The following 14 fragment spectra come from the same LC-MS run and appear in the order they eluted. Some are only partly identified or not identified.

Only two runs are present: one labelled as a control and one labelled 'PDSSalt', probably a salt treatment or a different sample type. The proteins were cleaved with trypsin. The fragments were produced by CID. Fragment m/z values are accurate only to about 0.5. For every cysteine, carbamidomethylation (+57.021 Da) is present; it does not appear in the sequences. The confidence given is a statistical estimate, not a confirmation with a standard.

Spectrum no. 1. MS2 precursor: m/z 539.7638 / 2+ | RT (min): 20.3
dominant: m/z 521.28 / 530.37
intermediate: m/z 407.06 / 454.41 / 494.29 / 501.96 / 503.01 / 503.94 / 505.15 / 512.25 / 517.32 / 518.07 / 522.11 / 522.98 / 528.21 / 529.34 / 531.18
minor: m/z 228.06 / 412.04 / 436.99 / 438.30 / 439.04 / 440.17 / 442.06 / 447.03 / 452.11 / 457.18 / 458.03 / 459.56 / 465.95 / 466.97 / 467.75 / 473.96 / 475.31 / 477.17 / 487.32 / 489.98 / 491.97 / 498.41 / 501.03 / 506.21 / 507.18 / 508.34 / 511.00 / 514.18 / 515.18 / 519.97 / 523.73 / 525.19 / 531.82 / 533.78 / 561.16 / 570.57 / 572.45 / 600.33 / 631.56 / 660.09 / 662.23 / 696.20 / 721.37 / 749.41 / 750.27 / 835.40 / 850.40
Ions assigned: y5 at 561.16; y6 at 662.23; y7 at 749.41; y8 at 850.40; y9++ at 454.41; b3 at 228.06; b6 at 517.32; prec-H2O++ at 530.37; y7 isotope at 750.27
Peptide: GLGTSTAEEGR via the M+1 peak [0.99]
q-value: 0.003

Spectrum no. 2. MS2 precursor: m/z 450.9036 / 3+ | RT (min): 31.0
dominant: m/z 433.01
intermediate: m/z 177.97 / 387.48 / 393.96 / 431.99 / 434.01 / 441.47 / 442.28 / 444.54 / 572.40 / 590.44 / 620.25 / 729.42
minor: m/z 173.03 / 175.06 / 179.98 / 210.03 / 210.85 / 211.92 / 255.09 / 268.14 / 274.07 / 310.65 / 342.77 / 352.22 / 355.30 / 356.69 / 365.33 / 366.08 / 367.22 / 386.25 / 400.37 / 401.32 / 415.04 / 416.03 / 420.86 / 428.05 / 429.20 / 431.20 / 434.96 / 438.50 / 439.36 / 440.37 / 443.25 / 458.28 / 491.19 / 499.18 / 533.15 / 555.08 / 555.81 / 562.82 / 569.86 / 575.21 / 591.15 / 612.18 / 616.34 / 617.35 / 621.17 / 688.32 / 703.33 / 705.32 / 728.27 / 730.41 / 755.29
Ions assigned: none
Peptide: unidentified

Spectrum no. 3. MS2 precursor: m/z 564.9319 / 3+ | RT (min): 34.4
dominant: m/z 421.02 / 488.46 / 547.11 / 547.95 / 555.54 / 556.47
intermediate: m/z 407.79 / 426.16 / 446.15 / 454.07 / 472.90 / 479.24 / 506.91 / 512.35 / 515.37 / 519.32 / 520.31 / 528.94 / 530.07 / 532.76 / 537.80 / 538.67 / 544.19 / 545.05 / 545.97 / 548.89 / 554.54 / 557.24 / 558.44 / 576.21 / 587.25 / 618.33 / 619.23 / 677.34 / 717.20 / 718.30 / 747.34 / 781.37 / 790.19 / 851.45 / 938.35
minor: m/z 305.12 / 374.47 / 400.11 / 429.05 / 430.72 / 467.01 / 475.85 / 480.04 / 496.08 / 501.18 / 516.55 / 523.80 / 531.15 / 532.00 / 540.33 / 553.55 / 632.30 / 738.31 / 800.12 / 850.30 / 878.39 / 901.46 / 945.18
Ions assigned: y3 at 305.12; y5 at 519.32; y6 at 618.33; y7 at 747.34; y8 at 878.39; y9++ at 488.46; y10++ at 523.80; b7 at 717.20; b8++ at 407.79; b10++ at 537.80; b11++ at 587.25; y6 isotope at 619.23
Peptide: KSDAEDAPMEVDVSAK via the M+1 peak [0.99]
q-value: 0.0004

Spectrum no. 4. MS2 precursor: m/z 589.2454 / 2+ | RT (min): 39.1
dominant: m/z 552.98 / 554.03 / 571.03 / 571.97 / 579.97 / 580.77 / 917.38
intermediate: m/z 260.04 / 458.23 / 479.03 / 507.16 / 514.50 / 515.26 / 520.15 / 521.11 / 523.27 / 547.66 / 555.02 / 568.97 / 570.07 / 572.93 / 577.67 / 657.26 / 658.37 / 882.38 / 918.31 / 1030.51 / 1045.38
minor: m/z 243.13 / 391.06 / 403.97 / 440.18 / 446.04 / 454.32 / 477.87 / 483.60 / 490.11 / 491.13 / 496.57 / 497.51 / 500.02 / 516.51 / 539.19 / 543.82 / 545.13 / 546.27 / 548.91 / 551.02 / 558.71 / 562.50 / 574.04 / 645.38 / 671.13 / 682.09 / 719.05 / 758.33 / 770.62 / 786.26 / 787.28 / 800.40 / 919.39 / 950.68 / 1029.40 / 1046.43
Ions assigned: y6 at 657.26; y7 at 786.26; y8 at 917.38; y9 at 1045.38; y9++ at 523.27; b2 at 260.04; b3 at 391.06; b8 at 882.38; b9 at 1029.40; b9++ at 515.26; b2-NH3 at 243.13; b4 or y5 at 520.15; prec-H2O++ at 579.97; y6 isotope at 658.37; y8 isotope at 918.31; y9 isotope at 1046.43
Peptide: MQMEHPGAFE via the M+1 peak [0.99]
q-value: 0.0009

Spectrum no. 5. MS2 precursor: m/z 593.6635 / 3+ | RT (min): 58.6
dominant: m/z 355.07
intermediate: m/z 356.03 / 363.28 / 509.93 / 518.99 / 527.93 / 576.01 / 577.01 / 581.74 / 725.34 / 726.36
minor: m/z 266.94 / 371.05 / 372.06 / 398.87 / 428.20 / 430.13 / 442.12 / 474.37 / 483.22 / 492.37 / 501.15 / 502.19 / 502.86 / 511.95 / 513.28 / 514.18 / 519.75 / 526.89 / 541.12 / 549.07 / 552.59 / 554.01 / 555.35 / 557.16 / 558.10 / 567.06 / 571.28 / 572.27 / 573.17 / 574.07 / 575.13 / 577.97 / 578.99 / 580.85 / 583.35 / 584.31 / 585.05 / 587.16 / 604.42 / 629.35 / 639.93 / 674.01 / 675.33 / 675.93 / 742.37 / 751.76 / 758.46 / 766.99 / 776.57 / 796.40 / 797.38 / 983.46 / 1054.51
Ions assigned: y4 at 442.12; y5 at 513.28; y7 at 725.34; y7++ at 363.28; y8 at 796.40; y8++ at 398.87; y12++ at 576.01; y13++ at 604.42; y14++ at 639.93; y15++ at 675.33; b5 at 430.13; b6 at 501.15; b7 at 572.27; b8 at 629.35; b9 at 742.37; b12 at 983.46; b13 at 1054.51; b13++ at 527.93; b13-H2O++ or y11++ at 518.99; y7 isotope at 726.36; y8 isotope at 797.38
Peptide: ASTAVAAGLGAIAPDAPAVR [0.90]
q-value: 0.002; Termini: one end was not made by the enzyme

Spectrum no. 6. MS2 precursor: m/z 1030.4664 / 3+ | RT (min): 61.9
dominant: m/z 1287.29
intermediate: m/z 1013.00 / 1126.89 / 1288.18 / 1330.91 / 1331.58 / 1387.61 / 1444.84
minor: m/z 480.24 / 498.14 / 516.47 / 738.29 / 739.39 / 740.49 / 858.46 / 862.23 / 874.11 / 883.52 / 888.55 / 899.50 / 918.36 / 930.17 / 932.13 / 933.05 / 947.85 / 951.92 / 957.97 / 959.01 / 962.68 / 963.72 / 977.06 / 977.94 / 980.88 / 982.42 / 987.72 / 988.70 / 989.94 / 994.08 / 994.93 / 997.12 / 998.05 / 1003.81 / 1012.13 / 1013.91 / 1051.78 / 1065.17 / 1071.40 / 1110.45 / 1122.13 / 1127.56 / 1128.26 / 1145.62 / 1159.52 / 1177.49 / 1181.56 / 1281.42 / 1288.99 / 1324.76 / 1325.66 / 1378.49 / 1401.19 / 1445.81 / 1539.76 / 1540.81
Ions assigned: y20++ at 1145.62; y23++ at 1287.29; y24++ at 1330.91; y25++ at 1387.61; y26++ at 1444.84; b5 at 516.47
Peptide: SLDLSPDAAVEEEEEVEEPEVDEKESGK via the M+1 peak [0.85]; another sequence or form [0.15]
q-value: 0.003

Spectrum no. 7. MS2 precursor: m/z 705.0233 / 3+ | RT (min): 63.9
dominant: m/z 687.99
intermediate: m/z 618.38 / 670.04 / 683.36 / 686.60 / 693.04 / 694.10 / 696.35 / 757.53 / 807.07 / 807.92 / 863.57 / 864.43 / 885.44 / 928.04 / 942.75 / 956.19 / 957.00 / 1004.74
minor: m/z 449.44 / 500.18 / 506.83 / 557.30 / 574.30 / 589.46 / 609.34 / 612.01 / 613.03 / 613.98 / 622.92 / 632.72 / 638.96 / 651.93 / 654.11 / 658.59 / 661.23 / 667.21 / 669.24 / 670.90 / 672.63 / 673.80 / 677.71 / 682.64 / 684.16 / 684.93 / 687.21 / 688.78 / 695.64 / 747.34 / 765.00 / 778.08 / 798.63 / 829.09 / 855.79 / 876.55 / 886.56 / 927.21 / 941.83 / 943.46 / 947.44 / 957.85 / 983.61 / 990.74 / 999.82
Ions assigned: y6 at 669.24; y9++ at 506.83; y10++ at 557.30; y11++ at 613.98; y13++ at 757.53; y14++ at 807.07; y15++ at 863.57; y17++ at 956.19; b7-NH3 at 683.36
Peptide: NSGQIVTWITDPMHGNTIK via the M+1 peak [0.99]
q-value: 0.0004

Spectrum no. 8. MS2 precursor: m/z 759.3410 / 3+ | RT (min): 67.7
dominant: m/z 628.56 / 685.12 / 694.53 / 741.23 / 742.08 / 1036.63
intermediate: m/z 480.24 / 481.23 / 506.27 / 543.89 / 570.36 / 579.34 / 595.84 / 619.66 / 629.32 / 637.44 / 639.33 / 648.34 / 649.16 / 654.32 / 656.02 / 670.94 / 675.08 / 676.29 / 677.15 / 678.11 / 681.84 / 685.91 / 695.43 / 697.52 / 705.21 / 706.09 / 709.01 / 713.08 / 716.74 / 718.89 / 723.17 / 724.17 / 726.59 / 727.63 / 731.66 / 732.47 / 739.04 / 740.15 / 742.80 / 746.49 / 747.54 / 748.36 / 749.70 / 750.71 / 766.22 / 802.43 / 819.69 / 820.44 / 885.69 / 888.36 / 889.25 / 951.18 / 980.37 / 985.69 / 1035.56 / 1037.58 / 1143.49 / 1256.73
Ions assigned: y4 at 506.27; y5 at 637.44; y6 at 766.22; y8 at 980.37; y9 at 1143.49; y11++ at 694.53; b8 at 888.36; b11++ at 648.34; b14++ at 819.69; b15++ at 885.69; b17++ at 985.69; b13-H2O++ at 746.49; b8 isotope at 889.25
Peptide: FKEPDAAEPFYDVEMEAMR via the M+1 peak [0.80]; another sequence or form [0.20]

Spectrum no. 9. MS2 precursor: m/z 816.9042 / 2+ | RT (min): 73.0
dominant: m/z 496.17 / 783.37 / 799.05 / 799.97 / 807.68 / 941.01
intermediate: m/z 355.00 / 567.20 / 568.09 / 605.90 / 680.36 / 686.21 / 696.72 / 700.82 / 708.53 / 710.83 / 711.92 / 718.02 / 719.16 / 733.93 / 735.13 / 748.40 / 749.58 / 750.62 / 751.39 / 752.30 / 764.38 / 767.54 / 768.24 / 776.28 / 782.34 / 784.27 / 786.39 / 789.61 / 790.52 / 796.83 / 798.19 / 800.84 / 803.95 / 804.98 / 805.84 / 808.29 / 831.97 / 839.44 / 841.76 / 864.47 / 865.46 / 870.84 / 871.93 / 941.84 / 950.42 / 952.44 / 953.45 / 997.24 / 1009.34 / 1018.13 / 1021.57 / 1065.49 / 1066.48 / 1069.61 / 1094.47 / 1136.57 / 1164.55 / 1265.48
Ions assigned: y4 at 496.17; y5 at 567.20; y6 at 680.36; y8 at 864.47; y10 at 1094.47; b7 at 768.24; b8 at 839.44; b9 at 952.44; b10 at 1065.49; b11 at 1136.57; b12 at 1265.48; prec-H2O++ at 807.68; b9 isotope at 953.45; b10 isotope at 1066.48
Peptide: GVM[Oxidation]YATEALLAEYGK via the M+1 peak [0.99]
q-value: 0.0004

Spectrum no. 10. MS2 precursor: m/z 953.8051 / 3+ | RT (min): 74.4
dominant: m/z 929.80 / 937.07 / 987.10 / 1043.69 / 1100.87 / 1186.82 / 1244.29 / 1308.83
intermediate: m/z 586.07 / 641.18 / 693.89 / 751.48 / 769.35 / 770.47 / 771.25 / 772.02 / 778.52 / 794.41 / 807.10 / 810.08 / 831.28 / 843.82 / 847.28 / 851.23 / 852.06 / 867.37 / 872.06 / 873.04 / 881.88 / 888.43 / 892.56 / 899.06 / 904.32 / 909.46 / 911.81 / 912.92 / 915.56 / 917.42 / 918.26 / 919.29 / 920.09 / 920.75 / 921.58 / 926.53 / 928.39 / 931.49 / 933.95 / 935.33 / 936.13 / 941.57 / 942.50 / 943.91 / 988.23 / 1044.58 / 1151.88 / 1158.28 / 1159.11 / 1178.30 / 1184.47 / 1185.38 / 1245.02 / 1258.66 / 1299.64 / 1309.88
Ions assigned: y15++ at 772.02; y18++ at 929.80; y19++ at 987.10; y20++ at 1043.69; y21++ at 1100.87; y22++ at 1158.28; y23++ at 1186.82; y24++ at 1244.29; y25++ at 1308.83; b15++ at 794.41; b16++ at 851.23; b23++ at 1184.47; b6-H2O at 641.18; b12-NH3 or y25-H2O++ at 1299.64
Peptide: LEEDGDNIDTTLSLALVDAARPGTTDR via the M+1 peak [0.90]
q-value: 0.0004

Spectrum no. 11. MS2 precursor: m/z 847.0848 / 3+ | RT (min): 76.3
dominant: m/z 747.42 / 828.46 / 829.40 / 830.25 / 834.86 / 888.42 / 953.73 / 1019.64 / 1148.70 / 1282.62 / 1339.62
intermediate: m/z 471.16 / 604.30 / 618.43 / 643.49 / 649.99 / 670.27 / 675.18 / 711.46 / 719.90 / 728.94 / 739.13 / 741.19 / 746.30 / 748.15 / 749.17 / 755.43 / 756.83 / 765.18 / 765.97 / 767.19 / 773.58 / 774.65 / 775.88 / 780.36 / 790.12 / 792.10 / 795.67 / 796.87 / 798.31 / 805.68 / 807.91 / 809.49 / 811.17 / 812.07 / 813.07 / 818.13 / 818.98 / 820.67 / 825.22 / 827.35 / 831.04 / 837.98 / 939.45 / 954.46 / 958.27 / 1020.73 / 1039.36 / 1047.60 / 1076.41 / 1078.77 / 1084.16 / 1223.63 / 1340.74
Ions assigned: y14++ at 773.58; y16++ at 888.42; y17++ at 953.73; a5 at 604.30
Peptide: IEEEMMDNPSLAPILEQLHATR via the M+2 peak [0.30]; IEEEMMDN[Deamidated]PSLAPILEQLHATR via the M+1 peak [0.20]; IEEEMMDNPSLAPILEQ[Deamidated]LHATR via the M+1 peak [0.05]; another sequence or form [0.45]

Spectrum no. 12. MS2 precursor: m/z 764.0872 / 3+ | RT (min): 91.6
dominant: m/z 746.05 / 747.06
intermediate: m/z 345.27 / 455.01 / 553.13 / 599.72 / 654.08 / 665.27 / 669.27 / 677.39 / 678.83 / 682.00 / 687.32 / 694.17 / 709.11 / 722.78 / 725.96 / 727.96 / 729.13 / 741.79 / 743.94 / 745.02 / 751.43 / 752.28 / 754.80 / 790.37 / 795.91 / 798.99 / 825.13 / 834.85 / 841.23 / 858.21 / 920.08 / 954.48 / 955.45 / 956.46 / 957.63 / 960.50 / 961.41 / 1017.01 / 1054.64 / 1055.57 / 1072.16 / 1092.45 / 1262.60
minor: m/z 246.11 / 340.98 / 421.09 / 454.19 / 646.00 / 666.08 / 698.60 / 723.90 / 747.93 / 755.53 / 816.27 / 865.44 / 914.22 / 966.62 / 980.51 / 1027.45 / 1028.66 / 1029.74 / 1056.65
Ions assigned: y10 at 960.50; y13 at 1262.60; y15++ at 745.02; y20++ at 1017.01; b7 at 687.32; b10 at 1027.45; b13++ at 665.27; b16++ at 798.99; b17++ at 834.85; b21++ at 1028.66; b22++ at 1072.16; b7-H2O at 669.27; y10 isotope at 961.41
Peptide: SGLTSLQNLLTSNPGLAAVFASK via the M+1 peak [0.80]; another sequence or form [0.20]

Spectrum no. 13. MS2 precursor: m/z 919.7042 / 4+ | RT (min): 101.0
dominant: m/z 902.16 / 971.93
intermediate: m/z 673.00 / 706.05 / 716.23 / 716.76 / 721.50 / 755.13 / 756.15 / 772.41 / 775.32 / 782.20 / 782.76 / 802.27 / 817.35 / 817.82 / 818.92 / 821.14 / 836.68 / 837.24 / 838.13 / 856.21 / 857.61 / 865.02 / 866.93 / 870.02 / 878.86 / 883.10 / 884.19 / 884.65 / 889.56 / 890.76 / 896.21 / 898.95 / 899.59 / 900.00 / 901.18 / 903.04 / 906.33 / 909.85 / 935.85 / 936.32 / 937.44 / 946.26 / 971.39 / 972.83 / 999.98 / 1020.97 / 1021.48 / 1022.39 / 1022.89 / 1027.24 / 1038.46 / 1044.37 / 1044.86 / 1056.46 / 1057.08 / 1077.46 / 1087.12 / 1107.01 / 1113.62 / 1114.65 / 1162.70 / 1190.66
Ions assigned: y6 at 716.23; y15++ at 935.85; y16++ at 971.93; y17++ at 1021.48; y18++ at 1056.46; b7 at 772.41; b17++ at 866.93
Peptide: VLMTVIDTSTDTTALAVACYDLSQFLQYHPSGR via the M+2 peak [0.90]

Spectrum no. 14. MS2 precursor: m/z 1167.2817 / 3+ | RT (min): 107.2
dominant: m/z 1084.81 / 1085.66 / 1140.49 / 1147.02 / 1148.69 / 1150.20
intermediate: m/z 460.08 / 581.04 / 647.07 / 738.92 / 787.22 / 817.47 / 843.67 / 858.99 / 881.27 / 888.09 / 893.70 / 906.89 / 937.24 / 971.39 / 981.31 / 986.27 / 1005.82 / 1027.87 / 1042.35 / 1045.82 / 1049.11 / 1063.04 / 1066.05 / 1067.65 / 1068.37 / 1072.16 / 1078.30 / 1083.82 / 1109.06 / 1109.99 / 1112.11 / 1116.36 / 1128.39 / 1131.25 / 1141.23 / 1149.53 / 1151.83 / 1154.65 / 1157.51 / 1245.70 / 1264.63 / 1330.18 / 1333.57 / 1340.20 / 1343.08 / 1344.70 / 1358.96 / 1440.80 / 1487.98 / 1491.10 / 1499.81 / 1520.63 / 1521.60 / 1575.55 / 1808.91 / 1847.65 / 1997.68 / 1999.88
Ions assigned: y4 at 460.08; y12 at 1157.51; y30++ at 1499.81; b12 at 1245.70; b17++ at 893.70; b20++ at 1027.87; b21++ at 1084.81; b22++ at 1128.39; b27++ at 1343.08; b31++ at 1520.63; b8-H2O at 787.22
Peptide: SEDAVTMAQQLALQEGLLVGISSGANTVAAIELAK via the M+1 peak [0.55]; another sequence or form [0.45]